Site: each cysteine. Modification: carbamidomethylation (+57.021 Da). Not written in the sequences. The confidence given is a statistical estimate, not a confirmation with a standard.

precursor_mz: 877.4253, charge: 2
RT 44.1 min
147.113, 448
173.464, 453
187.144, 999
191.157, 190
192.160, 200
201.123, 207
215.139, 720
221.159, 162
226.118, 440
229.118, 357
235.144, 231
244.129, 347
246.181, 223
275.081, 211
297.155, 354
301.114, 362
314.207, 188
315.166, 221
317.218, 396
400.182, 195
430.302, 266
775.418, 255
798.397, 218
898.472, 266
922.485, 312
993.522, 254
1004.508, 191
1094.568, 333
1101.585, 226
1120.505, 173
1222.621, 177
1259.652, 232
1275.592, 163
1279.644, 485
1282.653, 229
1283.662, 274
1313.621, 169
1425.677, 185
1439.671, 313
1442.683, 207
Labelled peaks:
147.113	y1
246.181	y2
317.218	y3
430.302	y4
775.418	y7
922.485	y8
993.522	y9
1094.568	y10
1222.621	y12
1279.644	y13
1439.671	y14
244.129	b3
315.166	b4
226.118	b3-H2O
297.155	b4-H2O
201.123	internal DI-CO
229.118	internal DI
275.081	internal CGG
Match: VGSACGGATAFTEDIAVK (very strong, 99%)
PTMs: only the fixed ones
Theoretical neutral mass: 1752.8352 Da
Error: +0.5 ppm
Explained intensity: 47%
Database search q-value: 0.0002
Neutral mass: 1752.836 Da
Order taken from the database: V1-S3, G7-A8, T12-D14

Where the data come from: The sample was digested using trypsin. Spectra were recorded on Orbitrap Fusion using HCD fragmentation.